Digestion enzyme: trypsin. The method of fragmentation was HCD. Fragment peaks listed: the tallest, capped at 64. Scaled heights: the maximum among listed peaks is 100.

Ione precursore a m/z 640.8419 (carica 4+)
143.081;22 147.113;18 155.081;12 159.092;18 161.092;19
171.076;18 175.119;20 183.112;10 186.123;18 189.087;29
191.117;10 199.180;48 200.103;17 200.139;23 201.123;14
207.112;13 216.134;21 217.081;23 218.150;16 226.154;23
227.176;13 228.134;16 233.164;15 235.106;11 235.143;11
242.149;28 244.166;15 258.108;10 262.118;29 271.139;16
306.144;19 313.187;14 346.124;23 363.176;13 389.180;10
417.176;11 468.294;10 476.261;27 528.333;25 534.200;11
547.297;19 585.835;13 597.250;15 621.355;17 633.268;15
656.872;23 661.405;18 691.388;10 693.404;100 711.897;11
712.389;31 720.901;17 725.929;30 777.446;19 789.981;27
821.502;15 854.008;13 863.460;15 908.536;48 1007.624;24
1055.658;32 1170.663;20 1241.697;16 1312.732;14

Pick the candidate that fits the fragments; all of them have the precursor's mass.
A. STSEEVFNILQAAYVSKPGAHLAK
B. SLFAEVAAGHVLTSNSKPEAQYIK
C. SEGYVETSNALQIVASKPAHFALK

A, STSEEVFNILQAAYVSKPGAHLAK. Matched b and y ion counts: 17 for A, 2 for B and 2 for C.

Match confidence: very strong, 99%
Ion assignments: 147.113 [y1 +K], 218.150 [y2 +A], 468.294 [y4 +HL], 693.404 [y7 +PGA], 821.502 [y8 +K], 908.536 [y9 +S], 1170.663 [y11 +YV], 585.835 [y11++], 1241.697 [y12 +A], 621.355 [y12++], 1312.732 [y13 +A], 656.872 [y13++], 720.901 [y14++ +Q], 777.446 [y15++ +L], 189.087 [b2 +ST], 534.200 [b5 +SEE], 633.268 [b6 +V], 200.139 [y2-H2O], 201.123 [y2-NH3], 711.897 [y14-H2O++], 712.389 [y14-NH3++], 171.076 [b2-H2O], 258.108 [b3-H2O], 161.092 [a2], 271.139 [internal QAA], 306.144 [internal AAY], 313.187 [internal LQA], 346.124 [internal SEE], 363.176 [internal PGAH], 476.261 [internal PGAHL], 547.297 [internal PGAHLA]